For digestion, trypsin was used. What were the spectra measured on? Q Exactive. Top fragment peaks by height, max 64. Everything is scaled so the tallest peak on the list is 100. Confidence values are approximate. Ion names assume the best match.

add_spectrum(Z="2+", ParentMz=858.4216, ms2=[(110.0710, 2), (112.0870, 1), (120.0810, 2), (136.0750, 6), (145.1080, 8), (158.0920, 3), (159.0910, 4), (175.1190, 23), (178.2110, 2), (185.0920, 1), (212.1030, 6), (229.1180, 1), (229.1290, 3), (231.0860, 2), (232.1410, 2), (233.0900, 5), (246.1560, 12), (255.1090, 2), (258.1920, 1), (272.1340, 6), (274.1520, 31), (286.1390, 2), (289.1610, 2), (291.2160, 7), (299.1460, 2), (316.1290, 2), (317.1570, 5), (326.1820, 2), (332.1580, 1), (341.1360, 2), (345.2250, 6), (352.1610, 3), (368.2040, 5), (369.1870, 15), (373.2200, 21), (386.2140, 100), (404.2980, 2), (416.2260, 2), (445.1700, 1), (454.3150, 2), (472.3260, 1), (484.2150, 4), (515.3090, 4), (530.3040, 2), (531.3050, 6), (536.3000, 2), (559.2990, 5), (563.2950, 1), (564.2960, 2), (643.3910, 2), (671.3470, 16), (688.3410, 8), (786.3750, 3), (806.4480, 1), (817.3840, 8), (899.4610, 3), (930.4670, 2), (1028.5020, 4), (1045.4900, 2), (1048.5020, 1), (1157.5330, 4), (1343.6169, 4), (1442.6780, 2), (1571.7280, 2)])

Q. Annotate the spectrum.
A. y1 +R (175.1190); y2 +N (289.1610); y3 +P (386.2140); y6 +GLD (671.3470); y7 +D (786.3750); y8 +L (899.4610); y9 +E (1028.5020); y10 +E (1157.5330); y11 +W (1343.6169); y12 +V (1442.6780); b1 +(+144.10)-E (274.1520); b2 +V (373.2200); b3 +W (559.2990); b4 +E (688.3410); b5 +E (817.3840); b6 +L (930.4670); b7 +D (1045.4900); y1-NH3 (158.0920); y2-NH3 (272.1340); y3-H2O (368.2040); y3-NH3 (369.1870); y4-NH3 (484.2150); a1 (246.1560); a2 (345.2250); a3 (531.3050); internal-PN (212.1030); internal-LD (229.1180); internal-LDG (286.1390); internal-WE (316.1290); internal-WEE (445.1700); immonium R-NH3 (112.0870); immonium W (159.0910); whole tag (145.1080)

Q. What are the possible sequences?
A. (+144.10)-EVWEELDGLDPNR - almost certain, 99%

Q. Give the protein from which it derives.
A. Nucleobindin-1 (Nucb1, Q02819), residues 229 to 241.